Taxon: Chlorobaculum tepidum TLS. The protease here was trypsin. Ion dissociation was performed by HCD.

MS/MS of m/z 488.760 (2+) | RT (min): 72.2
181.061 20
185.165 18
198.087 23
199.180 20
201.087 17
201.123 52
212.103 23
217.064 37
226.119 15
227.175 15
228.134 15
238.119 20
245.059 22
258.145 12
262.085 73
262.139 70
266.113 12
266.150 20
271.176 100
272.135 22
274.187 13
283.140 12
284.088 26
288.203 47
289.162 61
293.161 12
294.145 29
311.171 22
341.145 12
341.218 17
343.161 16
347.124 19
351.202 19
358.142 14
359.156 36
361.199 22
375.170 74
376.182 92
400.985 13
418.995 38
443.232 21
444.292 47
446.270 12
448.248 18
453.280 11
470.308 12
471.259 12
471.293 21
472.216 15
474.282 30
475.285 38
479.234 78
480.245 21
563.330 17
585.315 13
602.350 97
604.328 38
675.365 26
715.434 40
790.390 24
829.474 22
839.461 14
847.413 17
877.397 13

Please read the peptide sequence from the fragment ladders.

From precursor m/z 488.760 and charge 2+, the neutral mass comes to 975.505 Da.

y ions read from the C-terminal end; the starting point is water plus a proton (19.018):
y2 262.139: +243.121 = a gap (could be D + K, or R + S, in either order)
y3 376.182: +114.043 = N
y5 602.350: +226.168 = tentatively L/I + L/I
y6 715.434: +113.084 = L/I
y7 829.474: +114.040 = N
Remainder from the last y ion to MH+: 147.04 = M(+15.99)

b series from the N-terminal end, starting value H+ (1.007):
b2 262.085: +261.078 = a gap (could be M(+15.99) + N, in either order)
b3 375.170: +113.085 = L/I

Combined: M(+15.99)NL<gap 226.168>N<gap 243.121>. These steps give only the mass of each gap. Each L may be isoleucine.

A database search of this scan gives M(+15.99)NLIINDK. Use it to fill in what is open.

226.168 Da is II, whose residues add up to 226.168.
243.121 Da is DK, whose residues add up to 243.122.
The peptide's calculated mass is 975.506 Da.

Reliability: confident, 99%
Ion assignments:
mz,ion
602.350,y5
376.182,y3
375.170,b3
262.085,b2
262.139,y2
715.434,y6
359.156,y3-NH3
198.087,b2-CH4SO
311.171,b3-CH4SO
245.059,b2-NH3
829.474,y7
480.245,prec-NH3^2+
341.218,int NLI
343.161,int IND
358.142,b3-NH3
471.259,y4-H2O